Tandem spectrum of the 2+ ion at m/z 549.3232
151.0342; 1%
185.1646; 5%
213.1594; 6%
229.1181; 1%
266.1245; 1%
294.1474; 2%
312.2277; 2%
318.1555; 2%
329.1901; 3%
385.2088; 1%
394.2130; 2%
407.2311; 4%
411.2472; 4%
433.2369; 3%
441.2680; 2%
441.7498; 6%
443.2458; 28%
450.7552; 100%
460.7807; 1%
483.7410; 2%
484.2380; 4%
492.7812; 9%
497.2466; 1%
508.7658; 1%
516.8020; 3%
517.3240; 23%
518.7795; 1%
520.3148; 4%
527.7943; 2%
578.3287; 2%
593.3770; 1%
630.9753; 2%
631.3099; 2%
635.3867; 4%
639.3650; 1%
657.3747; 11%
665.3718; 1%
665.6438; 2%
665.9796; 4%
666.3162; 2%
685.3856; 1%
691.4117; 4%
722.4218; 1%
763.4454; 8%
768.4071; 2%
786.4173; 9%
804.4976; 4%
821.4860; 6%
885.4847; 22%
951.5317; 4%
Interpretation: IVVEHIIM[+15.9949]K
Probability correct: 0.99
Monoisotopic mass: 1096.6315 Da; Precursor error: +0.4 ppm; Share of listed intensity explained: 50%
Peak annotations:
151.0342; 1% [?]
185.1646; 5% [a_2]
213.1594; 6% [b_2]
229.1181; 1% [?]
266.1245; 1% [?]
294.1474; 2% [y_2]
312.2277; 2% [b_3]
318.1555; 2% [?]
329.1901; 3% [y_5^2]
385.2088; 1% [?]
394.2130; 2% [?]
407.2311; 4% [y_3]
411.2472; 4% [y_7-CH4SO^2]
433.2369; 3% [?]
441.2680; 2% [b_4]
441.7498; 6% [?]
443.2458; 28% [y_7^2]
450.7552; 100% [?]
460.7807; 1% [y_8-CH4SO^2]
483.7410; 2% [?]
484.2380; 4% [?]
492.7812; 9% [y_8^2]
497.2466; 1% [?]
508.7658; 1% [?]
516.8020; 3% [?]
517.3240; 23% [precursor-CH4SO^2]
518.7795; 1% [?]
520.3148; 4% [y_4]
527.7943; 2% [?]
578.3287; 2% [b_5]
593.3770; 1% [y_5-CH4SO]
630.9753; 2% [?]
631.3099; 2% [?]
635.3867; 4% [?]
639.3650; 1% [?]
657.3747; 11% [y_5]
665.3718; 1% [?]
665.6438; 2% [?]
665.9796; 4% [?]
666.3162; 2% [?]
685.3856; 1% [?]
691.4117; 4% [b_6]
722.4218; 1% [y_6-CH4SO]
763.4454; 8% [?]
768.4071; 2% [y_6-H2O]
786.4173; 9% [y_6]
804.4976; 4% [b_7]
821.4860; 6% [y_7-CH4SO]
885.4847; 22% [y_7]
951.5317; 4% [b_8]

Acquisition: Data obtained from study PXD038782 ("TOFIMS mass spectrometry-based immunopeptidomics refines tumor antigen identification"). The sample was obtained from Homo sapiens. Experimental condition: extract: HLA ligand immunoaffinity purification; method: Orbitrap Fusion Lumos DDA. Proteolytic digestion was not part of the sample preparation. The fragments were produced by CID.